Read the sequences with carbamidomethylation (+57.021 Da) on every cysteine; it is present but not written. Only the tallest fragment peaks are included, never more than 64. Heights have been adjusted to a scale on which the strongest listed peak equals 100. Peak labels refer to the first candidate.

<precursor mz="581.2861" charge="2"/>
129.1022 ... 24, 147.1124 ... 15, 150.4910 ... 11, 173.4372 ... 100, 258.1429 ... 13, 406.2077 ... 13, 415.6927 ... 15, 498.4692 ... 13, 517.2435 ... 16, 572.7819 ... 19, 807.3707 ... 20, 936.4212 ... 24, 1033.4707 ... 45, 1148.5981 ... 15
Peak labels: 129.1022 = y1-H2O, 147.1124 = y1, 258.1429 = y2-H2O, 517.2435 = y9++, 572.7819 = parent-NH3++, 807.3707 = y7, 936.4212 = y8, 1033.4707 = y9
Interpretation: KPESIDSEEK, probability 0.90
PTMs: none
Chemical formula: C48H80N12O21
Calculated monoisotopic mass: 1160.5561 Da
Explained intensity: 51%
Cleavages seen: 4 of 9
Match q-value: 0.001
Order taken from the database: S4-E9

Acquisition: Source species: Mus musculus. Immunoprecipitation of SLX/SLXL1 from mouse testis lysate followed by mass spectrometry. Testes from wild type, Slx knockout, Slxl1 knockout and double knockout males were compared to identify interacting proteins. Conditions of this sample: material: testis lysate; treatment: SLX/SLXL1 antibody immunoprecipitation. Protein digestion was performed with trypsin. Fragmentation: HCD.